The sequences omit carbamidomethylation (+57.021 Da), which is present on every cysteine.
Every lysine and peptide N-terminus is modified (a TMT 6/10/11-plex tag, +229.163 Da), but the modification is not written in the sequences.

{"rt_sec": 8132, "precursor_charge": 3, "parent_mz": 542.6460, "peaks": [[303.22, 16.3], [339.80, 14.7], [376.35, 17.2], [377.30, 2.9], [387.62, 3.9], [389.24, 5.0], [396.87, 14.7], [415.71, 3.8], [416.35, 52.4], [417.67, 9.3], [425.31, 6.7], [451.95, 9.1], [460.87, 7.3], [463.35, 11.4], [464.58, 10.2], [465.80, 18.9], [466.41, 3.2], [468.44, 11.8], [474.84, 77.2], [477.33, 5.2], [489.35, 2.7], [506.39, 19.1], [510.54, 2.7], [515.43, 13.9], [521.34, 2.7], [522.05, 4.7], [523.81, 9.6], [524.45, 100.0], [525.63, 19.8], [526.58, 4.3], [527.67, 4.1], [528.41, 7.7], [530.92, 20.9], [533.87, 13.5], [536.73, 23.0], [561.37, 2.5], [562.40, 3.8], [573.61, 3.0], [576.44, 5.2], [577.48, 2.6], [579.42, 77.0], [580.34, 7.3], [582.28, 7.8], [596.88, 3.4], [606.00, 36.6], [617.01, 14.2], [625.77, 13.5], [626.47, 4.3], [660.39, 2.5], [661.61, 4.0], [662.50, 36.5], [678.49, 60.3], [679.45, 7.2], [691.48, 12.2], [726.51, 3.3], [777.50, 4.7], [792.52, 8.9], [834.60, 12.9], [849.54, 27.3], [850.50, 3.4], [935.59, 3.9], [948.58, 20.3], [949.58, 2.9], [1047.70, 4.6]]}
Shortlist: {"LNAYTGVVYLQR": 0.99}
PTMs: only the fixed ones | Molecular formula: C72[13C]4H121N18[15N]O20 | Monoisotopic mass: 1624.9140 Da | Error: +1.3 ppm | Matched intensity: 75% | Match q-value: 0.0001 | Protein: Fibulin-2 (FBLN2, P98095) | Organism: Homo sapiens | Measured neutral mass: 1624.916 Da | Residues whose order the peaks leave open: L1-A3
Explained peaks:
mz,ion
303.22,y2
339.80,y5^2
389.24,y6^2
396.87,b5^2
416.35,y3
417.67,y7^2
425.31,b6^2
465.80,b7-18^2
468.44,y8^2
474.84,b7^2
515.43,b8-18^2
524.45,b8^2
528.41,b3
536.73,p-18^3
561.37,y4-18
562.40,y4-17
579.42,y4
580.34,y4 M+1
596.88,b9-18^2
606.00,b9^2
662.50,b10^2
678.49,y5
679.45,y5 M+1
691.48,b4
726.51,b11^2
777.50,y6
792.52,b5
834.60,y7
849.54,b6
850.50,b6 M+1
935.59,y8
948.58,b7
949.58,b7 M+1
1047.70,b8

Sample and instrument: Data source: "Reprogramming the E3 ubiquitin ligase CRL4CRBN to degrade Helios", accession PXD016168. The analysed material came from Homo sapiens. Sample details: run type: fraction series; strain: Jurkat; material: cells; health: T-cell acute lymphoblastic leukemia cell line; time: 4 hours; tmt channels: vehicle (DMSO) x3, ALV1 1 µM, ALV2 1 µM; fraction: 19. Digestion enzyme: trypsin. Which instrument and fragmentation? Orbitrap Fusion Lumos and CID. Fragments were measured at unit resolution, so match them within 0.5 m/z.